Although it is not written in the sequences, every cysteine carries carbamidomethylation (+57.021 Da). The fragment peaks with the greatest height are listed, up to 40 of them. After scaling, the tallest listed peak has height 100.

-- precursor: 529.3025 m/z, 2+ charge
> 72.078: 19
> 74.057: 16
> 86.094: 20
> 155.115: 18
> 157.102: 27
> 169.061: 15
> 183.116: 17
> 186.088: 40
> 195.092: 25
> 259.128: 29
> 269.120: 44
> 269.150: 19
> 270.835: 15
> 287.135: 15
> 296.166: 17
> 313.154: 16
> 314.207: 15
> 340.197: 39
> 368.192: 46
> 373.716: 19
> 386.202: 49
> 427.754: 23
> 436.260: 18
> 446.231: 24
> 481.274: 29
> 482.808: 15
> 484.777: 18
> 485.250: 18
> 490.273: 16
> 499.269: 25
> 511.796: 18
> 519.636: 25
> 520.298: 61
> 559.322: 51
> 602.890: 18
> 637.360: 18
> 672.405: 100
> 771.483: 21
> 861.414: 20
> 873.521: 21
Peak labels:
mz,ion
446.231,y4
559.322,y5
672.405,y6
771.483,y7
186.088,b2
287.135,b3
386.202,b4
427.754,y8-H2O++
484.777,y9-H2O++
169.061,b2-NH3
269.120,b3-H2O
368.192,b4-H2O
481.274,b5-H2O
520.298,p-H2O++
314.207,int TVL
72.078,V immonium
86.094,L/I immonium
Candidates:
- ANTVLIDGVR (99%)
Modified residues: none
Error: -2.2 ppm
Backbone bonds with an ion: 5 of 9
From protein: Acetyl-CoA acetyltransferase (yqeF, I3RAB8)
Measured neutral mass: 1056.590 Da

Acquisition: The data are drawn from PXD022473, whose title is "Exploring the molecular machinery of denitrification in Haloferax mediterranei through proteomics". The material is from Haloferax mediterranei ATCC 33500. Recorded for this sample: strain: R-4 (ATCC 33500); material: membrane fraction (detergent micelles); genotype: wild type; treatment: anaerobic with 50 mM nitrate (denitrifying); time: 6 days anaerobic incubation; medium: 20% salt water with 0.5% yeast extract; extract: Triton X-100 solubilised membrane proteins; method: reversed-phase peptide LC, positive ESI QTOF, Auto MS/MS. Peptides were produced with trypsin as the protease. The data were collected using CID fragmentation.